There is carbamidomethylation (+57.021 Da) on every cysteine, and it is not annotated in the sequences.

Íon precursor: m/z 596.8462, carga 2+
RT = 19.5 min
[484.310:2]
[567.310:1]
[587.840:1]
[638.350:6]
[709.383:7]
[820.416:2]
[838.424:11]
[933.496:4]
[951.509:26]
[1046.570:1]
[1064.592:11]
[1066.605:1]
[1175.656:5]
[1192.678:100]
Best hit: KLLEAAYSGLK
Conf.: 0.99
Next best: none
Modified residues: none
Molecular formula: C55H93N13O16
Error: -7.1 ppm
Share of listed intensity explained: 96%
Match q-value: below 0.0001
Species: Periconia digitata
Peak identities:
* 567.310 = y5
* 638.350 = y6
* 709.383 = y7
* 838.424 = y8
* 951.509 = y9
* 1064.592 = y10
* 484.310 = b4
* 933.496 = b9
* 820.416 = y8-H2O
* 587.840 = precursor-H2O++
* 1192.678 = precursor

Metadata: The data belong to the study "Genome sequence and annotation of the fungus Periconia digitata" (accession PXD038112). Sample: Periconia digitata. Sample conditions: strain: Y3 (CNCM I-4278); material: mycelium. Proteolytic enzyme: trypsin. MS/MS acquired on timsTOF Pro.